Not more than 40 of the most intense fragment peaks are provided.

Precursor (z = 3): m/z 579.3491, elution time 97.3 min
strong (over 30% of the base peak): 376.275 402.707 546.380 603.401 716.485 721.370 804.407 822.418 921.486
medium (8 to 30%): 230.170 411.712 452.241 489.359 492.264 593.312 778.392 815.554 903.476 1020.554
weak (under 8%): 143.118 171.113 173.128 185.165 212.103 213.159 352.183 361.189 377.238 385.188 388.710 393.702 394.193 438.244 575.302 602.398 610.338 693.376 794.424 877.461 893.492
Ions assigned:
603.401 y4+
822.418 b5+
804.407 b5-H2O+
376.275 y1+
921.486 b6+
546.380 y3+
716.485 y5+
721.370 b4+
1020.554 b7+
593.312 b3+
492.264 b2+
230.170 whole tag
815.554 y6+
489.359 y2+
903.476 b6-H2O+
893.492 a6+
794.424 a5+
185.165 int. VL-CO
693.376 a4+
575.302 b3-H2O+
377.238 b1+
213.159 int. VL
171.113 int. LG
143.118 int. LG-CO
Suggested sequence: [TMT6plex]-FDTQTVVLGGIK[TMT6plex], 99%
Intensity explained: 83%
Backbone bonds with an ion: 11 of 11
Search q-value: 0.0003
Protein: glutamine--fructose-6-phosphate transaminase (isomerizing) (Gfat2, Q9VAW3)
Residues: 348-359
Stretches of unproven order: none

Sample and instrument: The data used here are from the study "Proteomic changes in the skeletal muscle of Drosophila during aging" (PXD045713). The biological material was derived from Drosophila melanogaster. The digest was prepared with trypsin. Spectra were recorded on Orbitrap Fusion using HCD fragmentation.